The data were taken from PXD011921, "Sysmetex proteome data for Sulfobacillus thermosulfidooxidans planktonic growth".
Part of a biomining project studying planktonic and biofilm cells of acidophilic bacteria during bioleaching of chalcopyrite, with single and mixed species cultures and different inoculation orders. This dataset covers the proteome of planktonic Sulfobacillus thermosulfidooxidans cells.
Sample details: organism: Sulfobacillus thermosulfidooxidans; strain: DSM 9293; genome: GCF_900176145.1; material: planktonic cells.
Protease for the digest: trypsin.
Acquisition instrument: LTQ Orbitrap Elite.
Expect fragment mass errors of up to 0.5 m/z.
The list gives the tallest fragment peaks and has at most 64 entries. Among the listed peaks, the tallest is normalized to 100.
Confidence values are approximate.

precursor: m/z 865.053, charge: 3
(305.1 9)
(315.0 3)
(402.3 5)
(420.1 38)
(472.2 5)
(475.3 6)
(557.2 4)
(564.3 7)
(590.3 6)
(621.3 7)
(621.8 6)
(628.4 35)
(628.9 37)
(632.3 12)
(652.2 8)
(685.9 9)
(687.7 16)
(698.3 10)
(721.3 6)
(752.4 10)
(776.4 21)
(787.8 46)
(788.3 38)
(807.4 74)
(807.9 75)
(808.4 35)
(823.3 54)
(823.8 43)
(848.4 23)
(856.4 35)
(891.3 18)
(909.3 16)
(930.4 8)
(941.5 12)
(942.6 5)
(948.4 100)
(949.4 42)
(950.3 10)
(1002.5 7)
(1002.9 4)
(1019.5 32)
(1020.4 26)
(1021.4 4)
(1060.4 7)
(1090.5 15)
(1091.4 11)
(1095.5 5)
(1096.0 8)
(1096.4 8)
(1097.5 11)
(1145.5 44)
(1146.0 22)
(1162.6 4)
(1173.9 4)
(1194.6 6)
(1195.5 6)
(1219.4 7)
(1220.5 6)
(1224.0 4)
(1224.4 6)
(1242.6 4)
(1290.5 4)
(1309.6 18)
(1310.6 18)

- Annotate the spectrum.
  305.1 = y3; 475.3 = y5; 590.3 = y6; 776.4 = y7; 891.3 = y8; 948.4 = y9; 1019.5 = y10; 1090.5 = y11; 1219.4 = y12; 1290.5 = y13; 652.2 = b13++; 687.7 = b14++; 752.4 = b15++; 787.8 = b16++; 823.3 = b17++; 909.3 = b19++; 1002.9 = b20++; 1060.4 = b21++; 1095.5 = b22++; 1145.5 = b23++; 1224.0 = b25++; 930.4 = y19++ or y9-H2O; 949.4 = y9 isotope; 1020.4 = y10 isotope; 1091.4 = y11 isotope; 1220.5 = y12 isotope

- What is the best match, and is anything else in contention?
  {"DEPHPSAPSQDAAAEAAGDWDAVGTK": 0.99}

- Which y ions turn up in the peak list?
  y3, y5, y6, y7, y8, y9, y10, y11, y12 and y13.

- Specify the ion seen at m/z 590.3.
  The peak at m/z 590.3 is the ion y6, which here means the last 6 residues (DAVGTK), charge 1+.